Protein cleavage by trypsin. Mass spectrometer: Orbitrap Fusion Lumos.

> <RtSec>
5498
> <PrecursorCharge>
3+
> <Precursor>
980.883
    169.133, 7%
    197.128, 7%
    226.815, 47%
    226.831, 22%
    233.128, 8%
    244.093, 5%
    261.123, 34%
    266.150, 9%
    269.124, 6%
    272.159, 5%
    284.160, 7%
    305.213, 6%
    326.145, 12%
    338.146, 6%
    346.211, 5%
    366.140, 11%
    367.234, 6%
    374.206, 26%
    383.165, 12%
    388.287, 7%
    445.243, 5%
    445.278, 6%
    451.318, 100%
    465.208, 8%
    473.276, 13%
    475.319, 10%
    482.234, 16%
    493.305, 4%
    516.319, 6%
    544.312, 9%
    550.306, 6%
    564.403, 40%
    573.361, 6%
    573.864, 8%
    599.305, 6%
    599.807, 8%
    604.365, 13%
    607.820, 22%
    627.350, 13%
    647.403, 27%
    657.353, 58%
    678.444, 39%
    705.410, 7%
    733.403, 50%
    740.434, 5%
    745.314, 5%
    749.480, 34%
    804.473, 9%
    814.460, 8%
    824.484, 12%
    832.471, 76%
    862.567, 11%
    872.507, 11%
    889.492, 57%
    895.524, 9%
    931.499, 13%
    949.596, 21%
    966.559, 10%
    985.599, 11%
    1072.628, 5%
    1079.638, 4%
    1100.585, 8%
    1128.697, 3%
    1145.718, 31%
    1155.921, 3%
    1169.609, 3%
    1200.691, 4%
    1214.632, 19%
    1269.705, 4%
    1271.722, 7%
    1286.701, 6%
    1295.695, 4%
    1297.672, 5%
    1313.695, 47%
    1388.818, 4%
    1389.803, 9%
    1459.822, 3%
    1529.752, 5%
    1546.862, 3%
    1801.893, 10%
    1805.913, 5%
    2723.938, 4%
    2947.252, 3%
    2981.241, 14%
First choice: (tmtpro)-TLQPQLSQASFENLLAAEMLK(tmtpro) 99%
Theoretical neutral mass: 2939.6287 Da | Bonds covered: 12 of 20 | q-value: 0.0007 | Observed mass: 2939.627 Da | Order not shown by the fragments: T1-Q3, P4-Q5, S10-L14, E18-M19
Peak annotations: y1 at 451.318; y2 at 564.403; b3 at 647.403; y4 at 824.484; b5 at 872.507; b6 at 985.599; y6 at 966.559; y5 at 895.524; b9 at 1271.722; whole tag at 305.213; b7 at 1072.628; b8 at 1200.691; y7 at 1079.638